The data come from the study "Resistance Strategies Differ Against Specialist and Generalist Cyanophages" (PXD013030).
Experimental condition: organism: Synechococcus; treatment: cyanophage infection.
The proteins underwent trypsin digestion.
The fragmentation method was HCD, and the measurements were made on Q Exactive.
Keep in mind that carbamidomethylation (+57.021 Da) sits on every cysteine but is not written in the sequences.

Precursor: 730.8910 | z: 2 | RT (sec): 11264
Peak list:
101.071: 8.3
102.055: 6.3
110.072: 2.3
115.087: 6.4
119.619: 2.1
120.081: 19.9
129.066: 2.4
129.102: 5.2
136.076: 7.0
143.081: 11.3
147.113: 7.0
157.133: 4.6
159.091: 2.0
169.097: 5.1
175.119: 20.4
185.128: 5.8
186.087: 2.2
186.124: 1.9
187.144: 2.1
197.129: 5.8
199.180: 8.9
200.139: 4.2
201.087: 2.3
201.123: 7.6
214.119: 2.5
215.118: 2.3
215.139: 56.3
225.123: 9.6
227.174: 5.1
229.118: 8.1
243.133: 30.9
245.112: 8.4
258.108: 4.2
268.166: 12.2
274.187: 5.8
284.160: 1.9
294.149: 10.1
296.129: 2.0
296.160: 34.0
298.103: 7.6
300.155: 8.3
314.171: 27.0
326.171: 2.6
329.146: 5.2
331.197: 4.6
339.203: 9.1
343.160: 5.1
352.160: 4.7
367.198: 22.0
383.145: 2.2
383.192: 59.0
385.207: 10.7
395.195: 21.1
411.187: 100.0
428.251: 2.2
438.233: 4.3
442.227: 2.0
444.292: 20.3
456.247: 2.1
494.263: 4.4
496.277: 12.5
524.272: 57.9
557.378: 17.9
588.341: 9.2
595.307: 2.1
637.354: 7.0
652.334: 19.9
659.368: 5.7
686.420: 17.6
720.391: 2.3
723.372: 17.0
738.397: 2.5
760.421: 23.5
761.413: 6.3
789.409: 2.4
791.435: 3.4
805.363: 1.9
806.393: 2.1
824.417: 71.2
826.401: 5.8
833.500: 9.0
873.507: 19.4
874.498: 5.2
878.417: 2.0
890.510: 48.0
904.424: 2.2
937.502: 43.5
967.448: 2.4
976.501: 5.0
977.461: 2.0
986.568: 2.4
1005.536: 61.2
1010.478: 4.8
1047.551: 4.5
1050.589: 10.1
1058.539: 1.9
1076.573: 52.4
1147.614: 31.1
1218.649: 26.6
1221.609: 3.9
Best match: (-17.03)-QADLLITAGTVTM(+15.99)K
Posterior probability: 0.99
Could also be: none
PTMs: cyclisation to pyroglutamate on the N-terminus and oxidation on M13 | Chemical formula: C63H109N15O22S | Theoretical neutral mass: 1459.7592 Da | Observed mass: 1459.767 Da | Order taken from the database: Q1-D3
Marked peaks: {"y1": 147.113, "y2": 294.149, "y3": 395.195, "y4": 494.263, "y5": 595.307, "y6": 652.334, "y7": 723.372, "y8": 824.417, "y9": 937.502, "y10": 1050.589, "b3": 298.103, "b4": 411.187, "b5": 524.272, "b6": 637.354, "b7": 738.397, "y1-H2O": 129.102, "y3-CH4SO": 331.197, "y7-CH4SO": 659.368, "y8-CH4SO": 760.421, "y9-CH4SO": 873.507, "b7-H2O": 720.391, "b8-H2O": 791.435, "a4": 383.192, "a5": 496.277, "internal ADL": 300.155, "imm(Q)": 101.071}